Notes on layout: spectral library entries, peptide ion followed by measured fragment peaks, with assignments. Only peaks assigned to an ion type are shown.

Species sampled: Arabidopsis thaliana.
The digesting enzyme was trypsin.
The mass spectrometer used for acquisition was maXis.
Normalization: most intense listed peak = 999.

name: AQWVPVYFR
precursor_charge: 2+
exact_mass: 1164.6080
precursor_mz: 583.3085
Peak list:
pic 305.158 intensité 100 y2-NH3+ / pic 322.187 intensité 93 y2+ / pic 360.190 intensité 202 int PVY / pic 485.250 intensité 95 b4+ / pic 539.283 intensité 122 y8-NH3++ /
pic 664.342 intensité 103 b6-NH3+ / pic 681.370 intensité 999 b6+ / pic 780.437 intensité 193 y6+ / pic 966.516 intensité 494 y7+
Estimated confidence: 0.99